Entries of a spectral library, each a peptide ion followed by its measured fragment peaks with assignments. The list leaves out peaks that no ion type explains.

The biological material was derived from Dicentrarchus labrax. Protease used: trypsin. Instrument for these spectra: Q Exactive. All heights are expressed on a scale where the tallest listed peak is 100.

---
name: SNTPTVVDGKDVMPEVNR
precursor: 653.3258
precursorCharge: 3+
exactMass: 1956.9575
productMz: [175.12, 202.08, 298.18, 303.13, 614.33, 679.84, 712.35, 745.36, 844.43, 959.46, 1144.57, 1259.60, 1358.68]
relInt: [26, 57, 21, 17, 100, 14, 18, 48, 20, 25, 26, 34, 21]
ann: ["y1", "b2", "int PTV", "b3", "y5", "y12++", "b14-H2O++", "y6", "y7", "y8", "y10", "y11", "y12"]
Probability: 0.99

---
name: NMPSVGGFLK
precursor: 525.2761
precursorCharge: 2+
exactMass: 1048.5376
productMz: [84.08, 86.10, 87.06, 104.05, 120.08, 129.10, 147.11, 214.12, 218.10, 246.09, 402.73, 521.31, 620.38, 707.41, 804.46]
relInt: [14, 100, 10, 24, 55, 18, 17, 17, 57, 9, 25, 21, 10, 24, 46]
ann: ["K-NH3 immonium", "L/I immonium", "a1", "M immonium", "F immonium", "y1-H2O", "y1", "int VGG", "a2", "b2", "y8++", "y5", "y6", "y7", "y8"]
Probability: 0.99

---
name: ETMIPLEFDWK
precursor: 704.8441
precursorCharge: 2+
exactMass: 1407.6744
productMz: [104.05, 120.08, 129.10, 147.11, 159.09, 183.15, 203.10, 211.14, 213.09, 231.10, 333.19, 340.19, 344.13, 362.14, 448.22, 467.74, 487.26, 595.29, 602.28, 724.33, 788.36, 837.42, 934.47, 1047.55]
relInt: [50, 15, 11, 10, 11, 20, 11, 16, 59, 22, 28, 22, 63, 25, 10, 6, 7, 22, 46, 14, 8, 9, 100, 7]
ann: ["M immonium", "F immonium", "y1-H2O", "y1", "W immonium", "int IP-CO", "a2", "int IP", "b2-H2O", "b2", "y2", "int PLE", "b3-H2O", "b3", "y3", "y7++", "int PLEF", "y4", "int PLEFD", "y5", "int PLEFDW", "y6", "y7", "y8"]
Probability: 0.99

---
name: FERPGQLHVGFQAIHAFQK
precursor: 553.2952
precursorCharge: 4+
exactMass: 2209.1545
productMz: [209.10, 251.15, 258.14, 276.13, 315.67, 422.24, 433.22, 469.25, 483.25, 493.28, 561.30, 630.34, 634.83, 698.86, 715.35, 734.38, 734.88, 790.92, 791.42, 800.44, 828.43, 965.49]
relInt: [44, 25, 29, 24, 47, 38, 27, 58, 59, 61, 31, 86, 36, 75, 72, 71, 92, 41, 44, 85, 100, 35]
ann: ["int HA", "int LH", "y2-NH3", "int FQ", "y5++", "y3", "b3", "int IHAF", "b8++", "y4", "b10++", "y5", "b11++", "b12++", "b6", "b13++", "b13++ isotope", "b14++", "b14++ isotope", "a7", "b7", "b8"]
Probability: 0.99